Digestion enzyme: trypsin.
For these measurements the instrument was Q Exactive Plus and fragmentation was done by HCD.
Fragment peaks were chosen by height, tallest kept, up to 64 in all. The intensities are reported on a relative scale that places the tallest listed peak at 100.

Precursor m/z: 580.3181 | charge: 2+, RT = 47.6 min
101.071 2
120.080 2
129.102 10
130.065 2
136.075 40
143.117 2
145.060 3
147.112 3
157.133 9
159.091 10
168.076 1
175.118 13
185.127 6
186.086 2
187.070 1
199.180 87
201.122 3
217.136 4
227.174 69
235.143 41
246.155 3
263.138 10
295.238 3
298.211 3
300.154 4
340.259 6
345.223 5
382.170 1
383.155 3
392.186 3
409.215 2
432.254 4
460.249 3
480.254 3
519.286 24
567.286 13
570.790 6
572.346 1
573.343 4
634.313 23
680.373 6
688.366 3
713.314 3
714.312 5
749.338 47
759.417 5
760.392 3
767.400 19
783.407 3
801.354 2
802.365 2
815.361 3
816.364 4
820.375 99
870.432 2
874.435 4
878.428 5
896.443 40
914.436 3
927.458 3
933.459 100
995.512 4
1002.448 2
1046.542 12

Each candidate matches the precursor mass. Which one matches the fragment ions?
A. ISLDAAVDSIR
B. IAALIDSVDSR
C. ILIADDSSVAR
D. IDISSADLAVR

Best fit: C
Counting the matched b and y ions gives 4 for A, 3 for B, 12 for C and 4 for D.

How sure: confident
Identified fragments: 933.459 -> y9, 820.375 -> y8, 199.180 -> a2, 227.174 -> b2, 749.338 -> y7, 519.286 -> y5, 634.313 -> y6, 175.118 -> y1, 1046.542 -> y10, 157.133 -> IA-CO internal, 185.127 -> IA internal, 340.259 -> b3, 345.223 -> y3, 300.154 -> IAD internal, 432.254 -> y4, 246.155 -> y2, 298.211 -> LIA internal, 802.365 -> y8-H2O, 187.070 -> AD internal